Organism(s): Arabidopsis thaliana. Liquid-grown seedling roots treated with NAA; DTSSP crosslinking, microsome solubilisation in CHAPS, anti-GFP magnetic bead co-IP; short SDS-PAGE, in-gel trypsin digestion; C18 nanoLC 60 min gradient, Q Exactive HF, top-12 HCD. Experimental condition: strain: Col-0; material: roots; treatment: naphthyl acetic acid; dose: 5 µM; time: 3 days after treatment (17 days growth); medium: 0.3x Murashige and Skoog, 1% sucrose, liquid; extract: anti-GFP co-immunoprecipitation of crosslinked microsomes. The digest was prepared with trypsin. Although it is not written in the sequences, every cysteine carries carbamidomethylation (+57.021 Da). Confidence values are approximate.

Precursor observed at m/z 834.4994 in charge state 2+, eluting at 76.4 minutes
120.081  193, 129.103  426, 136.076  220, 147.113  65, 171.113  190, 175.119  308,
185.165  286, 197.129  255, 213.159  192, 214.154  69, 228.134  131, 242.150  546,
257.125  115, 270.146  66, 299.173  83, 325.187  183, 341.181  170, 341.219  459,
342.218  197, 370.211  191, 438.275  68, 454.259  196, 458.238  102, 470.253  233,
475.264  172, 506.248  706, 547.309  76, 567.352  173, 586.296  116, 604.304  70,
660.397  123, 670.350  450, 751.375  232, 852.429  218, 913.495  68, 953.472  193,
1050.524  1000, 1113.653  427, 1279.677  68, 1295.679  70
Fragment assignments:
147.11  y1
547.31  y5
660.40  y6
1113.65  y11
213.16  b2
341.22  b3
129.10  y1-H2O
185.17  a2
Sequence: LVQLTPATAILLTEGK 90%
Modified residues: none; Monoisotopic mass: 1666.9869 Da; Error: -1.6 ppm; Explained intensity: 23%; Bond coverage: 6 of 15; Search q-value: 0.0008; Stretches of unproven order: L1-V2, L4-T5, P6-I10, L12-G15